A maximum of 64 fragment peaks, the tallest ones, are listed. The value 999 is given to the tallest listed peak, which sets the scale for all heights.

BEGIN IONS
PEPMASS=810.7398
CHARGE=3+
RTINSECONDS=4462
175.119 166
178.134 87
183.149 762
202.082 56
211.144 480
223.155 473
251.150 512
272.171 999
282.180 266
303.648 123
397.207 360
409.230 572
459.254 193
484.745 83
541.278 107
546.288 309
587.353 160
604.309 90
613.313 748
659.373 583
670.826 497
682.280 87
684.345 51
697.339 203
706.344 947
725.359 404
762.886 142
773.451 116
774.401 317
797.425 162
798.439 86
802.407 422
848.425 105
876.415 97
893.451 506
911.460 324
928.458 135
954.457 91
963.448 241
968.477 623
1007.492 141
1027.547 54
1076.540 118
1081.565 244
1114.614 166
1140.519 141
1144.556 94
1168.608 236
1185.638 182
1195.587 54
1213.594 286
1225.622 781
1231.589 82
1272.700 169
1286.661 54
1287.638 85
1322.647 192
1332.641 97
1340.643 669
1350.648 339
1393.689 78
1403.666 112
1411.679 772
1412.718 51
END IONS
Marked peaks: 725.359 y6 | 893.451 y8 +PA | 1007.492 y9 +N | 1144.556 y10 +H | 1231.589 y11 +S | 1403.666 y13 +TA | 251.150 b2 +HL | 684.345 b7 | 797.425 b8 +I | 928.458 b9 +M | 1027.547 b10 +V | 1286.661 b13 +TAS | 876.415 y8-NH3 | 1213.594 y11-H2O | 223.155 a2
Shortlist: {"HLGTFAGIMVTASHNPAPFNGYK": "high, 90%"}
PTMs: none
Formula: C111H164N30O30S
Bonds covered: 10 of 22
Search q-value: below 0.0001
Source protein: Phosphoglucomutase (IGS65_002860, A0AAX1K4R5)
Organism: Streptococcus mutans
Precursor neutral mass: 2429.198 Da
Residues whose order the peaks leave open: H1-L2, G3-G7, T11-A12, P16-A17, P18-K23

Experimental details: Source organism: Streptococcus mutans serotype C. Sample details: material: cytoplasmic membrane; medium: Terleckyj defined medium; genotype: srtA deletion. Proteolysis was carried out with trypsin. Measured on Q Exactive HF.